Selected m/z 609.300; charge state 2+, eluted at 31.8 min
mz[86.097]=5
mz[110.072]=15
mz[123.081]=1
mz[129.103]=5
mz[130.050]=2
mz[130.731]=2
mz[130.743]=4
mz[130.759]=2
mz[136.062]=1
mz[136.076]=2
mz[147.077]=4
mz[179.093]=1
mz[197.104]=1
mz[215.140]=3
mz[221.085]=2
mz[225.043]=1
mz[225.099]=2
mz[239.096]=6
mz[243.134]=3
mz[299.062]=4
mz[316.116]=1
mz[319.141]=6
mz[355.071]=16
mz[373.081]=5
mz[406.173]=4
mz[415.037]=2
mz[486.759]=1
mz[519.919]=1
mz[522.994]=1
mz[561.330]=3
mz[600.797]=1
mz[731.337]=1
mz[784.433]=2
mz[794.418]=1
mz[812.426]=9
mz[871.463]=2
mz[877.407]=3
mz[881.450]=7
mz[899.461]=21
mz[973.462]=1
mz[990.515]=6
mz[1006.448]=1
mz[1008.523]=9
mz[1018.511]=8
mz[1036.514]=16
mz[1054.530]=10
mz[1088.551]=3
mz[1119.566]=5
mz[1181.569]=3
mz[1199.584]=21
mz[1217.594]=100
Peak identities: 319.141 [y2 +HY], 406.173 [y3 +S], 1088.551 [y9], 243.134 [b2 +EL], 812.426 [b7], 899.461 [b8 +S], 1036.514 [b9 +H], 794.418 [b7-H2O], 881.450 [b8-H2O], 1018.511 [b9-H2O], 215.140 [a2], 784.433 [a7], 871.463 [a8], 1008.523 [a9], 1217.594 [precursor], 86.097 [imm L/I], 110.072 [imm H], 136.076 [imm Y]
Proposed sequence: ELQREGVSHY
Certainty: 0.99
Not ruled out: none in contention
Mods: none | Chemical formula: C52H80N16O18 | Backbone bonds with an ion: 5 of 9 | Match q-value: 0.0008 | Protein: GPI-anchor transamidase component PIGT (PIGT, Q969N2) | Species: Homo sapiens | Precursor neutral mass: 1216.585 Da | Order not shown by the fragments: Q3-V7

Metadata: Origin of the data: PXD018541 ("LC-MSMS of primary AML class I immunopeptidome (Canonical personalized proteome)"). The sample comes from Homo sapiens. Sample details: material: xenograft tumor from NSG mouse; clinical group: acute myeloid leukemia; extract: MHC class I peptides. The peptides were measured without protease digestion. MS used: Q Exactive HF.